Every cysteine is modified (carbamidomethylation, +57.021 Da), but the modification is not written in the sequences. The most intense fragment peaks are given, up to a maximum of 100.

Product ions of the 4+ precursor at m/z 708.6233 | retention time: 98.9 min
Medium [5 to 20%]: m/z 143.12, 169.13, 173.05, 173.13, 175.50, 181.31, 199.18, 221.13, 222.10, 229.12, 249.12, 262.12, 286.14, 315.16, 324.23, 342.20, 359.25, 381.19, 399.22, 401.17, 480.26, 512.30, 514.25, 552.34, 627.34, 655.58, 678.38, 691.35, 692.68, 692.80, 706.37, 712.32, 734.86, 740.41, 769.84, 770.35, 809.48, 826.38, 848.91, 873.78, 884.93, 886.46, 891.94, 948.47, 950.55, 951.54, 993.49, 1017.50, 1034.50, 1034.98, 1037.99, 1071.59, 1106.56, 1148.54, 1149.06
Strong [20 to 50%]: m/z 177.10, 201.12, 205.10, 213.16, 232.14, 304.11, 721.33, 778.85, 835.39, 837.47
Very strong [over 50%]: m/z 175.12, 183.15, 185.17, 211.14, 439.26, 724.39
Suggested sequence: LVPLLDIGDIIIDGGNSEYRDTMRR
Posterior probability: 90%
Precursor error: -0.2 ppm
Taxon: Bos taurus
Observed mass: 2830.464 Da
What each peak is:
mz,ion
175.12,y1
185.17,a2
213.16,b2
286.14,internal DIG
324.23,internal PLL
342.20,internal LLD
399.22,internal LDIG
401.17,internal DIGD
439.26,internal PLLD
552.34,internal PLLDI
655.58,y23^4
712.32,y12-18^2
721.33,y12^2
769.84,y13-18^2
770.35,y13-17^2
778.85,y13^2
826.38,y14-18^2
835.39,y14^2
873.78,y23^3
886.46,b24^3
891.94,y15^2
948.47,y16^2
1034.50,y18^2
1148.54,y20^2

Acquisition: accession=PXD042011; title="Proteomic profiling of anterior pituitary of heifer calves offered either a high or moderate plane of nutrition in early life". The origin of the sample is Bos taurus. The study asks how an enhanced plane of nutrition in early life affects the anterior pituitary proteome of heifer calves. Calves were fed a high or moderate plane of nutrition from 3 to 21 weeks of age. Anterior pituitary tissue was then harvested for label-free proteomics. Sample details: material: anterior pituitary; time: 21 weeks of age. Protease for the digest: trypsin. Note that the data were acquired on Q Exactive HF with HCD fragmentation.